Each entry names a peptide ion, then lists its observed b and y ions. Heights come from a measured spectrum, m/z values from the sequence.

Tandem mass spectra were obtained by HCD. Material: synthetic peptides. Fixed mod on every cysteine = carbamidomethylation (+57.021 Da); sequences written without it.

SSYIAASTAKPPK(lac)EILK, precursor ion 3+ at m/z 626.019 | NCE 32
	(147.113; 670) y1
	(175.071; 213) b2
	(187.144; 51) y3 2+
	(260.197; 145) y2
	(338.135; 246) b3
	(373.281; 51) y3
	(448.776; 145) y7 2+
	(502.324; 31) y4
	(522.256; 59) b5
	(642.382; 164) y11 2+
	(677.901; 229) y12 2+
	(680.325; 51) b7
	(702.440; 18) y5
	(713.419; 1000) y13 2+
	(769.961; 210) y14 2+
	(781.373; 30) b8
	(799.492; 54) y6
	(851.493; 74) y15 2+
	(896.545; 732) y7
	(1024.640; 47) y8
	(1095.677; 51) y9
	(1196.725; 15) y10
	(1283.757; 95) y11

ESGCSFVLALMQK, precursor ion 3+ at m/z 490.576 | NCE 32
	(275.171; 302) y2
	(295.670; 58) y5 2+
	(406.212; 302) y3
	(519.296; 509) y4
	(521.166; 180) b5
	(590.333; 1000) y5
	(668.234; 165) b6
	(703.417; 894) y6
	(767.303; 218) b7
	(1064.508; 22) b10
	(1196.617; 75) y10

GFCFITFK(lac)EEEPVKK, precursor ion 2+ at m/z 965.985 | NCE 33
	(147.113; 96) y1
	(205.097; 113) b2
	(275.208; 136) y2
	(365.128; 228) b3
	(374.276; 22) y3
	(471.329; 655) y4
	(600.372; 111) y5
	(603.324; 38) y9 2+
	(653.848; 28) y10 2+
	(710.390; 22) y11 2+
	(729.414; 109) y6
	(828.884; 28) b13 2+
	(858.457; 155) y7
	(1058.573; 346) y8
	(1205.641; 336) y9
	(1306.689; 1000) y10
	(1419.773; 362) y11
	(1566.841; 184) y12

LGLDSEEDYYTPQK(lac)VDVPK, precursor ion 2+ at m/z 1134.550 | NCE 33
	(147.113; 94) y1
	(171.113; 154) b2
	(244.166; 844) y2
	(284.197; 68) b3
	(343.234; 146) y3
	(399.224; 226) b4
	(458.261; 284) y4
	(486.256; 42) b5
	(557.329; 208) y5
	(615.298; 54) b6
	(744.341; 68) b7
	(757.445; 135) y6
	(859.368; 172) b8
	(885.504; 31) y7
	(982.557; 1000) y8
	(1022.431; 78) b9
	(1083.604; 458) y9
	(1185.495; 33) b10
	(1246.668; 358) y10
	(1286.542; 41) b11
	(1409.731; 171) y11
	(1524.758; 124) y12
	(1653.801; 96) y13
	(1782.843; 66) y14